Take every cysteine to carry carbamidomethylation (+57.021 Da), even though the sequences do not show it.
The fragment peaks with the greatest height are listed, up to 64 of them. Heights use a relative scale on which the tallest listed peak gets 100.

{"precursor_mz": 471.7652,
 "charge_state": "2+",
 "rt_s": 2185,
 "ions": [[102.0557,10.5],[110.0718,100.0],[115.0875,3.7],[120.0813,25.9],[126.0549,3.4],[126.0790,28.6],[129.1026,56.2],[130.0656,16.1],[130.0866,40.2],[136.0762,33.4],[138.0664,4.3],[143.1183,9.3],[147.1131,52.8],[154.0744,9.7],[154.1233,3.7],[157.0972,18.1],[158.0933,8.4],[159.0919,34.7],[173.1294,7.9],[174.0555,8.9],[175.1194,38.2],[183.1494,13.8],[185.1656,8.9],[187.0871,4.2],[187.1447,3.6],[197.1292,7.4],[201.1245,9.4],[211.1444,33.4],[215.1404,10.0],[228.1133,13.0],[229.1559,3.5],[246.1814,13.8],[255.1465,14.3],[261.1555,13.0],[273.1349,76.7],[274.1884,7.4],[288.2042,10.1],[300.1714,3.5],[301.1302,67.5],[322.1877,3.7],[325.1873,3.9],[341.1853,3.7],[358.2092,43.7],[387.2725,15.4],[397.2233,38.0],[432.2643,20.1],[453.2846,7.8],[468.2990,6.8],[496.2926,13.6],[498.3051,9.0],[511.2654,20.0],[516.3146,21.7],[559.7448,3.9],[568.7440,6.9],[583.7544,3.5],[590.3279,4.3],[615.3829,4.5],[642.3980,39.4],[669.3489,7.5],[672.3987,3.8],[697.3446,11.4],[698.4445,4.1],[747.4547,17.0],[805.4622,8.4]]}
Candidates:
1) HYPLWVK - almost certain
Calculated mass: 941.5123 Da
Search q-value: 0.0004
Source protein: MAX gene-associated protein (MGA, Q8IWI9)
Peak labels: 147.1131 = y1; 246.1814 = y2; 432.2643 = y3; 642.3980 = y5; 805.4622 = y6; 301.1302 = b2; 511.2654 = b4; 697.3446 = b5; 129.1026 = y1-H2O; 130.0866 = y1-NH3; 229.1559 = y2-NH3; 273.1349 = a2; 669.3489 = a5; 183.1494 = internal PL-CO; 211.1444 = internal PL; 300.1714 = internal LW; 397.2233 = internal PLW; 496.2926 = internal PLWV; 110.0718 = immonium H; 136.0762 = immonium Y; 159.0919 = immonium W

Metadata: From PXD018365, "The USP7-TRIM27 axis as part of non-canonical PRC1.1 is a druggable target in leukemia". Sampled organism(s): Homo sapiens. Experimental condition: strain: K562; genotype: expressing GFP-RING1B; treatment: vehicle (DMSO); extract: GFP-Trap pull-down. Digestion protease: trypsin. Fragmentation: HCD; instrument: Q Exactive.